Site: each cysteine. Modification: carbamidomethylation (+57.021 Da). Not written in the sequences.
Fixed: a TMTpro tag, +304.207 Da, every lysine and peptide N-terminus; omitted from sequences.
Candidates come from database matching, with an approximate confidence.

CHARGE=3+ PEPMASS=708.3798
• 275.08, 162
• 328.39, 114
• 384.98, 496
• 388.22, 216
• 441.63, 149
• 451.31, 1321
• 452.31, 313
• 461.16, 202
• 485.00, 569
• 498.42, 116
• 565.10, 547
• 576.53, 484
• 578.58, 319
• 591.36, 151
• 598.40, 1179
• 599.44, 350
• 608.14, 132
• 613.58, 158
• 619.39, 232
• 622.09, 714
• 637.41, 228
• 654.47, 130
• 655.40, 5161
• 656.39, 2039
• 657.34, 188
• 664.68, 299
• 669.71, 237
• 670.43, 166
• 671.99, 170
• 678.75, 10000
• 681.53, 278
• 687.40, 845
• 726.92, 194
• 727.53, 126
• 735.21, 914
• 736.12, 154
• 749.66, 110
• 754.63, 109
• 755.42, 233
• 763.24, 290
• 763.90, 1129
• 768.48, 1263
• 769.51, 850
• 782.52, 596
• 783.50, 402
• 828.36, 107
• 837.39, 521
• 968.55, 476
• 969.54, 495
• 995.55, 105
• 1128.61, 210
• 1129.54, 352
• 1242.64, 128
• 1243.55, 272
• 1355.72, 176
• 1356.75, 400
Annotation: 678.75 is b8 2+, 655.40 is y3, 656.39 is y3 iso1, 451.31 is y1, 768.48 is y4, 598.40 is y2, 735.21 is b9 2+, 622.09 is b7 2+, 782.52 is b4, 565.10 is b6 2+, 837.39 is b11 2+, 384.98 is y4 2+, 968.55 is b5, 599.44 is y2 iso1, 578.58 is y7 2+, 452.31 is y1 iso1, 619.39 is b3, 637.41 is y3-H2O, 1128.61 is b6, 1355.72 is b8, 1242.64 is b7
Assignment: SLNYWCNLLGM[Oxidation]K - confident, 99%
Monoisotopic mass: 2122.1200 Da; Explained intensity: 73%; Cleavages seen: 9 of 11; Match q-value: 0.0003; Taxon: Homo sapiens; Measured neutral mass: 2122.118 Da

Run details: Sample: Homo sapiens. Experimental condition: strain: HEK293T; material: cell lysate, soluble fraction after heating; treatment: thermal gradient 42-62 °C (PISA); fraction: 2. The digesting enzyme was trypsin. For these measurements the instrument was Orbitrap Eclipse and fragmentation was done by CID. Fragments were measured at unit resolution, so match them within 0.5 m/z.